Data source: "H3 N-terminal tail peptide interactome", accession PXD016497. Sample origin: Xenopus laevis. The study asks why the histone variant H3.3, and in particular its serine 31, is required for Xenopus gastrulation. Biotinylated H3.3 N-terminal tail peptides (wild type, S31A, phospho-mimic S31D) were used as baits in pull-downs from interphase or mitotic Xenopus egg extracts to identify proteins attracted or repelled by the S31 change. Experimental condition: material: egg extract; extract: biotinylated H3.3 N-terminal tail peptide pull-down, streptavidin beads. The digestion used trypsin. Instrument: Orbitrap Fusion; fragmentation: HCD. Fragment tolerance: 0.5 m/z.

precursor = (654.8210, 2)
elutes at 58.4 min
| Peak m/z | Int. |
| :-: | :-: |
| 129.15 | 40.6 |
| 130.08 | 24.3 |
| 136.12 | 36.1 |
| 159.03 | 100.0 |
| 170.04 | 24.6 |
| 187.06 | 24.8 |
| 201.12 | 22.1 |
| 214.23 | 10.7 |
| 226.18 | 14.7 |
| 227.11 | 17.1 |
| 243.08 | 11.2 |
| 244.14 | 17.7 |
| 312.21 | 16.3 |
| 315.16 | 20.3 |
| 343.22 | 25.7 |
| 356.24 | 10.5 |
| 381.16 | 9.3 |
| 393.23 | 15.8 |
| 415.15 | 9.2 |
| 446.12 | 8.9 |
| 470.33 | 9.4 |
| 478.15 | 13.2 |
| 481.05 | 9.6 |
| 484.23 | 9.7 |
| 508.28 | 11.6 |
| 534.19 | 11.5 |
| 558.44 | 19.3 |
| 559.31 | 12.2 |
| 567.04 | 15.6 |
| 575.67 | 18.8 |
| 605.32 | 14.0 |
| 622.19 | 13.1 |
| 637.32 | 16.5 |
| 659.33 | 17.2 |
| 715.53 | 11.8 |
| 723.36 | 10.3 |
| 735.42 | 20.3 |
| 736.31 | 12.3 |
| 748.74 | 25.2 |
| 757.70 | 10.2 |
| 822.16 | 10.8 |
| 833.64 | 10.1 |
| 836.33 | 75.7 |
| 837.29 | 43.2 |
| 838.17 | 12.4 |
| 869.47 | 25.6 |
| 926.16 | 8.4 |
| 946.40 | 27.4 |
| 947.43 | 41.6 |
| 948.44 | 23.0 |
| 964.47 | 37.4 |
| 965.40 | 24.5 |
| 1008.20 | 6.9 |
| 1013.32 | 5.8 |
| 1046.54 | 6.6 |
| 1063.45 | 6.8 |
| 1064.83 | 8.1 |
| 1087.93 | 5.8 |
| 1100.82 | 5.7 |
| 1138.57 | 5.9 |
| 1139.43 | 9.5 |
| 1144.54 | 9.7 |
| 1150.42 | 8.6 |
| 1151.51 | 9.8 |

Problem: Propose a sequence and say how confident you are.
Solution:
- SAWQTLNDFAR [99%]

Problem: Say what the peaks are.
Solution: 393.23 is y3; 508.28 is y4; 605.32 is y5-NH3; 622.19 is y5; 735.42 is y6; 736.31 is y6 iso1; 836.33 is y7; 837.29 is y7 iso1; 946.40 is y8-H2O; 947.43 is y8-NH3; 948.44 is y8-NH3 iso1; 964.47 is y8; 965.40 is y8 iso1; 1046.54 is b9-NH3; 1063.45 is b9; 1150.42 is y9

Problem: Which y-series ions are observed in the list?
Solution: y3, y4, y5, y6, y7, y8 and y9.